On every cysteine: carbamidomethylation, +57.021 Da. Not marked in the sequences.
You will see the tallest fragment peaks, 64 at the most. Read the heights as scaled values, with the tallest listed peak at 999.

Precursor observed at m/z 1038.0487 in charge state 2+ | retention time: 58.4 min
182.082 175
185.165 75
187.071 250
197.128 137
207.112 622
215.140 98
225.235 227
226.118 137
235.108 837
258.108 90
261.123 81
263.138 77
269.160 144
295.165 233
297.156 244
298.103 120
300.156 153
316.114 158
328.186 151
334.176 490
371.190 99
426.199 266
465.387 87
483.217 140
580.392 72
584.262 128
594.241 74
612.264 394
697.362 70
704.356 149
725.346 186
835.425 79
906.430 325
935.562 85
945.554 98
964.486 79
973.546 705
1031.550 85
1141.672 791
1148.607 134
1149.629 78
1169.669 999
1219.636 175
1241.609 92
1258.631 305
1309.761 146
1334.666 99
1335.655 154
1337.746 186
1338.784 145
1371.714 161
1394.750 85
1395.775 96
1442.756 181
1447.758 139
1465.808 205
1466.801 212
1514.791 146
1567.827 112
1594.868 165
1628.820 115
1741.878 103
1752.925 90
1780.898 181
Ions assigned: 1169.669 -> b11+ | 235.108 -> b2+ | 1141.672 -> a11+ | 973.546 -> b9+ | 207.112 -> a2+ | 334.176 -> b3+ | 906.430 -> y9+ | 1258.631 -> y12+ | 426.199 -> PAGAE internal | 187.071 -> DA internal | 297.156 -> PAGA internal | 295.165 -> y2+ | 1466.801 -> b15+ M+1 | 1465.808 -> b15+ | 1337.746 -> b13+ | 1780.898 -> b18+ | 1442.756 -> y14+ | 182.082 -> y1+ | 1594.868 -> b16+ | 1371.714 -> y13+ | 316.114 -> EGE internal | 300.156 -> LDA internal | 328.186 -> VLD internal | 704.356 -> b7+ | 1309.761 -> a13+ | 483.217 -> PAGAEG internal | 197.128 -> PV internal | 226.118 -> PAG internal | 298.103 -> EGE-H2O internal | 1628.820 -> y16+ | 1741.878 -> y17+ | 371.190 -> LDAA internal | 1241.609 -> y12-NH3+ | 258.108 -> DAA internal | 1752.925 -> a18+ | 1394.750 -> b14+ | 263.138 -> YV internal
Leading candidate: AYVLDAALRPVPAGAEGELY
Conf.: 0.99
Elemental formula: C95H147N23O29 | Mass error: +4.5 ppm | Share of listed intensity explained: 74% | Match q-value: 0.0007 | Precursor neutral mass: 2074.083 Da | Specificity: one end was not made by the enzyme | Stretches of unproven order: A1-Y2, D5-A6, P10-V11, P12-A13, G17-E18

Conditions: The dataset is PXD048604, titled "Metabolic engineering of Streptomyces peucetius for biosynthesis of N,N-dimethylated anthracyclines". Origin (species): Streptomyces peucetius subsp. caesius. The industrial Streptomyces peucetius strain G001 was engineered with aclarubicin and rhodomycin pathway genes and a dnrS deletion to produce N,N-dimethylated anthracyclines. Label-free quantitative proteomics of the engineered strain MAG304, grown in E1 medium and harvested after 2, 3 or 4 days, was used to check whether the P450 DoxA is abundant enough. Protease used: trypsin. The peptide ions were fragmented by HCD; the mass spectrometer was Q Exactive HF.